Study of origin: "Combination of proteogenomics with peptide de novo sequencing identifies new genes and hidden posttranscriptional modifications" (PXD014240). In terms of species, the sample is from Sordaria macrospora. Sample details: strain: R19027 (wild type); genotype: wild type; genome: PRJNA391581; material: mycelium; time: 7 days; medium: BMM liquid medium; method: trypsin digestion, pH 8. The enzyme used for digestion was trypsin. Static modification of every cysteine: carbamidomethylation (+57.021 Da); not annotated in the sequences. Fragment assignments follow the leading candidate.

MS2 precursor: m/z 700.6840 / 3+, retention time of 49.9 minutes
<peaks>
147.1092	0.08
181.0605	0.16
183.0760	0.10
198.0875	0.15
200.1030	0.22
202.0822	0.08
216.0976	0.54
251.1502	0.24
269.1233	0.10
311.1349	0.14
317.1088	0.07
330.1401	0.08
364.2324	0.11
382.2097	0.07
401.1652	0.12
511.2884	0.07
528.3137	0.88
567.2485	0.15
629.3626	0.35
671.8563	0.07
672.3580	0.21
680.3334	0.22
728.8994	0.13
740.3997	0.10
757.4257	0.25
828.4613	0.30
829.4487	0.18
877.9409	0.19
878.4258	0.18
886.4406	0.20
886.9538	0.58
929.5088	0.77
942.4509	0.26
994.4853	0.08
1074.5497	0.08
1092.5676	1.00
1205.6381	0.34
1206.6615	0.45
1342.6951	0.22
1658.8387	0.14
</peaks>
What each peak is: 528.3137 y5, 629.3626 y6 +T, 757.4257 y7 +Q, 828.4613 y8 +A, 929.5088 y9 +T, 1092.5676 y10 +Y, 1205.6381 y11 +L, 1342.6951 y12 +H, 671.8563 y12(2+), 886.4406 y16(2+), 511.2884 y5-17, 740.3997 y7-17, 1074.5497 y10-18, 877.9409 y16-17(2+), 183.0760 b2-18, 311.1349 b3-18, 198.0875 int. SQ-18, 200.1030 int. AQ, 202.0822 int. NS, 216.0976 int. SQ, 251.1502 int. IH, 269.1233 int. PNG, 317.1088 int. NSD, 330.1401 int. SQN, 364.2324 int. IHL, 382.2097 int. PNGI
Proposed peptides: {"(+42.01)-ASQNSDIHLYTAQTPNGIK": "near certain"}
Elemental formula: C90H142N26O32
Calculated monoisotopic mass: 2099.0283 Da
Precursor error: +0.9 ppm
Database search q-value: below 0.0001
Protein match: Glutathione S-transferase (SMACR_04477, A0A8S9A1Q6)
Residues: 2-20
Precursor neutral mass: 2099.030 Da